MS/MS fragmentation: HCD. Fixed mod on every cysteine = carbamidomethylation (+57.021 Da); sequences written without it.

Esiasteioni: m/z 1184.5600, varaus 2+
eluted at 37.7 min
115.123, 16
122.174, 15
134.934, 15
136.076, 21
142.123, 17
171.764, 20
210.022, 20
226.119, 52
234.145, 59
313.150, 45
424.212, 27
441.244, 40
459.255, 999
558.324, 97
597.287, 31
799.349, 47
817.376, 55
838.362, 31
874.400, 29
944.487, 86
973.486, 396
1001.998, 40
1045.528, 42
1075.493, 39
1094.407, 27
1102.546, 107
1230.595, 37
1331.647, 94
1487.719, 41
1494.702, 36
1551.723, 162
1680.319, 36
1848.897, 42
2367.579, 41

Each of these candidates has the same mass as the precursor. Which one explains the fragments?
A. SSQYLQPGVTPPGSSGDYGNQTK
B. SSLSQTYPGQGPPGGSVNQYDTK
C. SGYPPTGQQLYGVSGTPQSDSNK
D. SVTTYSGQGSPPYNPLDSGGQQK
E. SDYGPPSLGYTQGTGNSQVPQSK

The answer is E.

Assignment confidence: 99%
Fragment ions:
  234.15 y2
  459.26 y4
  558.32 y5
  944.49 y9
  1045.53 y10
  1102.55 y11
  1230.60 y12
  1331.65 y13
  1494.70 y14
  1551.72 y15
  1848.90 y18
  973.49 y19^2
  1002.00 y20^2
  817.38 b8
  874.40 b9
  441.24 y4-H2O
  799.35 b8-H2O
  226.12 internal-PQ
  313.15 internal-PQS
  136.08 imm(Y)